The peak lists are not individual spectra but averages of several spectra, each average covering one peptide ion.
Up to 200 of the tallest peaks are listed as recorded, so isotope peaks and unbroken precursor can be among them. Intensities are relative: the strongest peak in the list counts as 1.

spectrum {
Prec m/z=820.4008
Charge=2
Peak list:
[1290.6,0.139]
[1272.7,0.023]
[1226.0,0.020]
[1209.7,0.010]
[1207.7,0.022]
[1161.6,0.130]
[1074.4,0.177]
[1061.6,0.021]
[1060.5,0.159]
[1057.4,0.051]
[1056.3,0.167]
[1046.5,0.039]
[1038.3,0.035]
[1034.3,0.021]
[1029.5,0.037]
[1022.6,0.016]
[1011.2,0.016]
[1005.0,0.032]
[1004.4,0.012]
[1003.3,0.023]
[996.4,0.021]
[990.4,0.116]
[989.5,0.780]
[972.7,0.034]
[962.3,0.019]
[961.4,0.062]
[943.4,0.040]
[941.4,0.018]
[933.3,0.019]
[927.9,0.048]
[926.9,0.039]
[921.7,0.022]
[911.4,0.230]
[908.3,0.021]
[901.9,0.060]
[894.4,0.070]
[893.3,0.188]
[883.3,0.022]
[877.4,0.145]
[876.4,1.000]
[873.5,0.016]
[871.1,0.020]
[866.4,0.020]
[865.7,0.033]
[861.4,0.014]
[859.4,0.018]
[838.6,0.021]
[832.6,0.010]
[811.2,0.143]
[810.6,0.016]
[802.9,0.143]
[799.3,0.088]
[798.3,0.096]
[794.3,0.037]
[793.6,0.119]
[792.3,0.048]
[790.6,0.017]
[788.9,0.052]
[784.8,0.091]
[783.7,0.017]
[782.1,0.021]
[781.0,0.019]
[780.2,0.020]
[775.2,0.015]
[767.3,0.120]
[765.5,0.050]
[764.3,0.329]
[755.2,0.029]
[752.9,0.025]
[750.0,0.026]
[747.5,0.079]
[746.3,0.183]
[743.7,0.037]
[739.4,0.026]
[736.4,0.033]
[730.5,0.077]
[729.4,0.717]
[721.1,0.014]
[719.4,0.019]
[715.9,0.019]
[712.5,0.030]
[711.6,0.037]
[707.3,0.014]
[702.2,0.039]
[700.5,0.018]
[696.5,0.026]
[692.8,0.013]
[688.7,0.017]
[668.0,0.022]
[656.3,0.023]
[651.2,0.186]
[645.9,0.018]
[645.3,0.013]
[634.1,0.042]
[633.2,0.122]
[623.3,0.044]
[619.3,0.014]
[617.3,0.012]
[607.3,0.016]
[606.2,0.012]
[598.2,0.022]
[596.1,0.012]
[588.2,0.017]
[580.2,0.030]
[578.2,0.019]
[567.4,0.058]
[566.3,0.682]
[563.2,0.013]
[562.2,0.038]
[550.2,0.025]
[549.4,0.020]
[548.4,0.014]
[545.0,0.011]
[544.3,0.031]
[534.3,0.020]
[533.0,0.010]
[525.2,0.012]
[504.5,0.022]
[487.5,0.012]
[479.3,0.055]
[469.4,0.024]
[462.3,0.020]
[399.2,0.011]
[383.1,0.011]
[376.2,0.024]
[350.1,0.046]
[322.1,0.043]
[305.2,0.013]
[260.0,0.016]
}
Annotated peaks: y4 566.3 | y5 +Y 729.4 | y6 +F 876.4 | y7 +I 989.5 | y8 +A 1060.5 | y9 +T 1161.6 | y10 +E 1290.6 | b2 +WY 350.1 | b3 +E 479.3 | b4 +T 580.2 | b5 +A 651.2 | b6 +I 764.3 | b7 +F 911.4 | b8 +Y 1074.4 | y10-18 1272.7 | b4-18 562.2 | b5-18 633.2 | b6-18 746.3 | b7-18 893.3 | a5 623.3 | a8 1046.5 | p-18^2 811.2 | b4-18 M+1 563.2 | y4 M+1 567.4 | b5-18 M+1 634.1 | y5 M+1 730.5 | y6 M+1 877.4 | b7-18 M+1 894.4 | y7 M+1 990.4 | y8 M+1 1061.6
Putative peptide: WYETAIFYPFFR
Match probability: 99%
Elemental formula: C85H106N16O18 | Calculated mass: 1638.7871 Da | Matched intensity: 66% | Organism: Schizosaccharomyces pombe | Stretches of unproven order: W1-Y2, P9-R12

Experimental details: organism=Schizosaccharomyces pombe. Fragmented using CID. Fragment masses are of low resolution, good to about 0.5 m/z.